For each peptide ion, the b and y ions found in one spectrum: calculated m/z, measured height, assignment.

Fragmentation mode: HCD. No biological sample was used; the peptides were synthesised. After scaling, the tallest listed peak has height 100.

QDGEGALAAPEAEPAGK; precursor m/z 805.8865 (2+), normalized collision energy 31
147.1128 = 2 [y1]
204.1343 = 11 [y2]
244.0928 = 26 [b2]
275.1714 = 5 [y3]
301.1143 = 5 [b3]
372.2242 = 100 [y4]
399.7032 = 2 [y8 2+]
430.1569 = 12 [b4]
487.1783 = 2 [b5]
501.2667 = 8 [y5]
558.2155 = 5 [b6]
572.3038 = 13 [y6]
671.2995 = 3 [b7]
701.3464 = 3 [y7]
742.3366 = 3 [b8]
798.3992 = 72 [y8]
813.3737 = 3 [b9]
869.4363 = 36 [y9]
940.4734 = 36 [y10]
1053.5575 = 20 [y11]
1124.5946 = 4 [y12]
1181.6161 = 12 [y13]
1310.6587 = 1 [y14]
1367.6802 = 3 [y15]

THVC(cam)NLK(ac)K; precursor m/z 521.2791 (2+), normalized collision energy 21
147.1128 = 14 [y1]
239.1139 = 85 [b2]
317.2183 = 7 [y2]
338.1823 = 32 [b3]
448.2263 = 3 [b7 2+]
470.7553 = 36 [y7 2+]
498.2129 = 4 [b4]
544.3453 = 5 [y4]
704.3760 = 40 [y5]
725.3399 = 6 [b6]
803.4444 = 100 [y6]
895.4454 = 20 [b7]

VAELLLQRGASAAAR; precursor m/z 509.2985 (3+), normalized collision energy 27
171.1128 = 23 [b2]
175.1190 = 1 [y1]
300.1554 = 12 [b3]
380.2146 = 4 [y8 2+]
388.2303 = 1 [y4]
413.2395 = 4 [b4]
444.2439 = 15 [y9 2+]
475.2623 = 3 [y5]
500.7859 = 40 [y10 2+]
526.3235 = 2 [b5]
557.3280 = 48 [y11 2+]
603.3209 = 3 [y7]
613.8701 = 44 [y12 2+]
678.3913 = 100 [y13 2+]
713.9099 = 57 [y14 2+]

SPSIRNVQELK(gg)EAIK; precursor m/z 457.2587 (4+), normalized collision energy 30
147.1128 = 100 [y1]
185.0921 = 50 [b2]
260.1969 = 33 [y2]
272.1241 = 6 [b3]
331.2340 = 43 [y3]
377.7140 = 13 [b7 2+]
429.2419 = 13 [y10 3+]
441.7432 = 21 [b8 2+]
460.2766 = 99 [y4]
506.2645 = 31 [b9 2+]
547.9810 = 9 [y13 3+]
562.8066 = 12 [b10 2+]
580.3318 = 34 [y14 3+]
643.3591 = 8 [y10 2+]
655.3522 = 17 [b6]
702.4145 = 59 [y5]
721.4097 = 8 [y11 2+]
754.4206 = 19 [b7]
815.4985 = 18 [y6]
821.4678 = 28 [y13 2+]
882.4792 = 11 [b8]
944.5411 = 18 [y7]
1011.5218 = 17 [b9]
1124.6058 = 9 [b10]

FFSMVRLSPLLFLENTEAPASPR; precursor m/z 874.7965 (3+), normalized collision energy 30
175.1190 = 7 [y1]
264.1505 = 4 [y5 2+]
272.1717 = 30 [y2]
295.1441 = 9 [b2]
359.2037 = 13 [y3]
430.2408 = 4 [y4]
527.2936 = 100 [y5]
533.2811 = 9 [b9 2+]
589.8232 = 11 [b10 2+]
598.3307 = 70 [y6]
646.3652 = 35 [b11 2+]
719.8994 = 17 [b12 2+]
727.3734 = 48 [y7]
768.3862 = 7 [b6]
776.4415 = 7 [b13 2+]
828.4210 = 35 [y8]
942.4639 = 59 [y9]
948.5081 = 7 [b16 2+]
968.5023 = 26 [b8]
1065.5551 = 4 [b9]
1071.5065 = 57 [y10]
1164.6227 = 7 [y21 2+]
1178.6390 = 41 [b10]
1184.5906 = 24 [y11]
1291.7231 = 67 [b11]
1331.6591 = 7 [y12]
1438.7915 = 33 [b12]
1551.8756 = 11 [b13]
1680.9182 = 9 [b14]

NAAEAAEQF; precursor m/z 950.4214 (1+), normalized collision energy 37
166.0863 = 13 [y1]
186.0873 = 100 [b2]
257.1244 = 89 [b3]
294.1448 = 9 [y2]
386.1670 = 48 [b4]
457.2041 = 24 [b5]
528.2413 = 10 [b6]